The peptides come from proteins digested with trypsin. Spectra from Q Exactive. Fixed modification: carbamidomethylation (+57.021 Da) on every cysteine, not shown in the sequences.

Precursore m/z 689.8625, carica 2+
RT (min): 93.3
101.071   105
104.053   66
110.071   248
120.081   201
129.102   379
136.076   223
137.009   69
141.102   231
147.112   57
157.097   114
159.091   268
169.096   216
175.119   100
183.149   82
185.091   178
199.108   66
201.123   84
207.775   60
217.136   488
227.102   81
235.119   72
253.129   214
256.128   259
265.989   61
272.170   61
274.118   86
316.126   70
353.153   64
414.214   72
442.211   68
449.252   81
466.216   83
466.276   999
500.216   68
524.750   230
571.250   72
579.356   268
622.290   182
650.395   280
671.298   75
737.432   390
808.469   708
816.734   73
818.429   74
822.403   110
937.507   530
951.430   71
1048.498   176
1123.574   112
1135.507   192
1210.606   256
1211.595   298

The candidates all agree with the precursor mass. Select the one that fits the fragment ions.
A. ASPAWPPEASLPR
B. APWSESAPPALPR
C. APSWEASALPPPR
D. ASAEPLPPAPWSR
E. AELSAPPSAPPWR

Answer: C

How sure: 0.99
Assigned peaks: 141.102 [a2], 157.097 [internal-PS-CO], 159.091 [imm(W)], 169.096 [b2], 175.119 [y1], 185.091 [internal-PS], 256.128 [b3], 272.170 [y2], 274.118 [internal-SW], 316.126 [internal-WE], 414.214 [a4], 442.211 [b4], 449.252 [y4-NH3], 466.276 [y4], 571.250 [b5], 579.356 [y5], 650.395 [y6], 737.432 [y7], 808.469 [y8], 937.507 [y9], 1123.574 [y10], 1210.606 [y11]